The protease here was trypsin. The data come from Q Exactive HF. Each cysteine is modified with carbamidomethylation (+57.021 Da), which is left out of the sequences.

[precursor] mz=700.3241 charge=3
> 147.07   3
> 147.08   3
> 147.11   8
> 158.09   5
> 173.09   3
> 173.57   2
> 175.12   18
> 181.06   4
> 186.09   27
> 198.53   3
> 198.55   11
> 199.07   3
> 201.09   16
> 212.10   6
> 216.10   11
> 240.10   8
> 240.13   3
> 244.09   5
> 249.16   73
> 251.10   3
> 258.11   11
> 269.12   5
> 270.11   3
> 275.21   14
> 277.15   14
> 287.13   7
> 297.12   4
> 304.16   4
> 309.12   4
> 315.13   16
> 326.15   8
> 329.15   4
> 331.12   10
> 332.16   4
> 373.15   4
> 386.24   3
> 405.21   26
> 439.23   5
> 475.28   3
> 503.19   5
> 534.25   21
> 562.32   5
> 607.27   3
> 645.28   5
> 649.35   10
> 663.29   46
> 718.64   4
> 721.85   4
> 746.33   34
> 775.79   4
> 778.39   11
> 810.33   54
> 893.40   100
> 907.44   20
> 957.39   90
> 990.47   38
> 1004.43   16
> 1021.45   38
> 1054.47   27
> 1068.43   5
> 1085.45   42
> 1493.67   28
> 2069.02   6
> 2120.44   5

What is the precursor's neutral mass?
2097.950 Da [(m/z − 1.00728) × 3].

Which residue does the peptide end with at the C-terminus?
It is lysine (K).

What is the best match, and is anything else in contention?
LYSQDPNNLM(ox)EESSAEKK - 0.99

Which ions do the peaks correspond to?
147.11 y1; 275.21 y2; 475.28 y4; 562.32 y5; 649.35 y6; 778.39 y7; 907.44 y8; 1054.47 y9; 277.15 b2; 607.27 b5; 386.24 y3-H2O; 990.47 y9-CH4SO; 249.16 a2
Looks chimeric with: GGAEQFM(ox)EETER (2+, m/z 700.29): 175.12 y1; 186.09 b3; 304.16 y2; 315.13 b4; 405.21 y3; 534.25 y4; 663.29 y5; 810.33 y6; 957.39 y7; 1085.45 y8